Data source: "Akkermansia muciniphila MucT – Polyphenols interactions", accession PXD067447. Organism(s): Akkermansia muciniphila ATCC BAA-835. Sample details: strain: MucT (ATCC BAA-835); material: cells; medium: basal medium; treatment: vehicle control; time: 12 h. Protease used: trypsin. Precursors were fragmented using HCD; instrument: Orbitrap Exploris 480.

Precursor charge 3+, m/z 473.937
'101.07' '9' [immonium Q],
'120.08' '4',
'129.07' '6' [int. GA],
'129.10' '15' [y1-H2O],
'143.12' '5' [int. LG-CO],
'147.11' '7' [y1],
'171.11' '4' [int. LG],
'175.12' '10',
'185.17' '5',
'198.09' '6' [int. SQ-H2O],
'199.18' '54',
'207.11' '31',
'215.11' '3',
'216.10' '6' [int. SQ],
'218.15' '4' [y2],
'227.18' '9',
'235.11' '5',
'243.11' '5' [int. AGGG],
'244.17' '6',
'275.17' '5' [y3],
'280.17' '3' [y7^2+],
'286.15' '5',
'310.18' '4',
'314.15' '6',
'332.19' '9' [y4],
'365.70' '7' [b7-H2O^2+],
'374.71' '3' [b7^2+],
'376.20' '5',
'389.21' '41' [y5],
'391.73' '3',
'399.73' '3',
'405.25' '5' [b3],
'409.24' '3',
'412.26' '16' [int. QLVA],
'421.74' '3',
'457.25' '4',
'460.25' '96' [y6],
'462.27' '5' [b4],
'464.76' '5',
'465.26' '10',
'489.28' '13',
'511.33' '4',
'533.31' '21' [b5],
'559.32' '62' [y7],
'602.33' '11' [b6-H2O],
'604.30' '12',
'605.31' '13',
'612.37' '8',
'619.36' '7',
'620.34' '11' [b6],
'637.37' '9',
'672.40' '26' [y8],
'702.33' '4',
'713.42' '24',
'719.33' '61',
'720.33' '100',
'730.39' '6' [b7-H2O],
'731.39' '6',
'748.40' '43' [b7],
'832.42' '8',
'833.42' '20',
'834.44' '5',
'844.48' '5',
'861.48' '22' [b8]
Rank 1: KYLGASQLVAGGGAK [99%]
PTMs: none
Theoretical neutral mass: 1418.7882 Da
Share of listed intensity explained: 49%
Bond coverage: 12 of 14
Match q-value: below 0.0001
From protein: Pseudouridine synthase (Amuc_0242, B2UMD6)
Precursor neutral mass: 1418.789 Da
Stretches of unproven order: K1-L3
Further peaks fit a co-eluting peptide: LIDDLNSR, charge 2, m/z 473.25; its peaks: 175.12: y1 | 227.18: b2 | 376.20: y3 | 489.28: y4 | 604.30: y5 | 719.33: y6 | 832.42: y7